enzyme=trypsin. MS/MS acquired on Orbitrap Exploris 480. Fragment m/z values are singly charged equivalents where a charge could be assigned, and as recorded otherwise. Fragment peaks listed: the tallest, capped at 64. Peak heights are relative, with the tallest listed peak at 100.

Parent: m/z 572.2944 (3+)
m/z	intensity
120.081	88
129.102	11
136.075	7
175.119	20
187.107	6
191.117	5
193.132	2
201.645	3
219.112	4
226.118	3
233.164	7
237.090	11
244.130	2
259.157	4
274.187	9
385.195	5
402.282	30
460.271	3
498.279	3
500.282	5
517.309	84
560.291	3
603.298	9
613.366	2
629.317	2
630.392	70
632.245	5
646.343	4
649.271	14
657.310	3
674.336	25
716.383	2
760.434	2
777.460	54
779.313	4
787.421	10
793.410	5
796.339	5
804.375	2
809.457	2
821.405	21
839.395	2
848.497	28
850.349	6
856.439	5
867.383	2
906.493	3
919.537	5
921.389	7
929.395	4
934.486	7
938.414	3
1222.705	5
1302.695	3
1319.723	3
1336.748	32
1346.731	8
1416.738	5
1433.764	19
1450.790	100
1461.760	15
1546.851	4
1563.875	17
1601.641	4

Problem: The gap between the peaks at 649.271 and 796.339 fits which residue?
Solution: Gap 147.068: phenylalanine (F), residue mass 147.068.

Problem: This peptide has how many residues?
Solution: 14 residues long.

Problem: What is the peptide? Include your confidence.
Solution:
1. C[+47.9847]LNNRFAAFIDKVR, probable, 90%

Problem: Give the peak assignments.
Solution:
y1 175.119
y2 274.187
y3 402.282
y3^2 201.645
y4 517.309
y4^2 259.157
y5 630.392
y6 777.460
y7 848.497
y8 919.537
y8^2 460.271
y10 1222.705
y11 1336.748
y12 1450.790
y13 1563.875
b5 649.271
b6 796.339
b7 867.383
b8 938.414
y3-NH3^2 193.132
y4-NH3 500.282
y5-NH3 613.366
y6-NH3 760.434
y11-NH3 1319.723
y12-NH3 1433.764
y13-NH3 1546.851
b5-NH3 632.245
b6-NH3 779.313
b7-NH3 850.349
b8-NH3 921.389
a2 237.090
int(FA-CO) 191.117
int(FA) 219.112
int(DK) 244.130
int(NNR) 385.195
int(LNNR) 498.279
imm F 120.081

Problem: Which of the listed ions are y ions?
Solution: y1, y2, y3, y4, y5, y6, y7, y8, y10, y11, y12 and y13.

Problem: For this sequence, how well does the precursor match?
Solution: Theoretical m/z = 572.2946, thus error = -0.4 ppm.